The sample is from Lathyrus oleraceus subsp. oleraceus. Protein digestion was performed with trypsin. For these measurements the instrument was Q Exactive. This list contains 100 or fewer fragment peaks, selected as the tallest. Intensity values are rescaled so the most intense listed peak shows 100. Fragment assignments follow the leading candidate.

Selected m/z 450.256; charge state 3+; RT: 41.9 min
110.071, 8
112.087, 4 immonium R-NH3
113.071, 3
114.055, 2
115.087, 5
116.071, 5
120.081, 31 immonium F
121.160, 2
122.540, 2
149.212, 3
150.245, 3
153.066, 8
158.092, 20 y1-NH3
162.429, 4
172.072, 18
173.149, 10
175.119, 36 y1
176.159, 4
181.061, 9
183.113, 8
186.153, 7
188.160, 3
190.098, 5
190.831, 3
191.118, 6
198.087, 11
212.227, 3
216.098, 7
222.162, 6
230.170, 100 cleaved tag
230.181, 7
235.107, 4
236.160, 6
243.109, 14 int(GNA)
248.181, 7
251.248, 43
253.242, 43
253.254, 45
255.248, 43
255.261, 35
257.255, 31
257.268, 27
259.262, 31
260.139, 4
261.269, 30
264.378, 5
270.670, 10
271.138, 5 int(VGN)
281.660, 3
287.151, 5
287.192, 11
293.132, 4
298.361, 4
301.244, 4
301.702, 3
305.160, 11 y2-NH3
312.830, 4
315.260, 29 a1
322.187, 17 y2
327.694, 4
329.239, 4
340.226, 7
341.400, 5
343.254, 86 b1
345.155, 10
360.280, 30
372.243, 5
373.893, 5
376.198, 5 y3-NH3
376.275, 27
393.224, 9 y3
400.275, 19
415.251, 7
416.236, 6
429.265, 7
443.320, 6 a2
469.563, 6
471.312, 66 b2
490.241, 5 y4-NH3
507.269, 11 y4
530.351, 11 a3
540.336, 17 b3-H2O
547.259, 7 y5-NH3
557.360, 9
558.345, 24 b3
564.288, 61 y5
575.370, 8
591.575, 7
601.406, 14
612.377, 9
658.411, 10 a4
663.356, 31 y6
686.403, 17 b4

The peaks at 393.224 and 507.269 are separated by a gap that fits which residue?
A residue mass of 114.043, that of asparagine (N), matches the observed gap of 114.045.

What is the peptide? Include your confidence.
(+229.16)-IQSQVGNAFR, 0.99

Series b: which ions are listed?
b1, b2, b3 and b4.

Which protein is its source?
aspartate--tRNA ligase (KIW84_060721, A0A9D4W273, Pisum sativum), residues 235 to 244.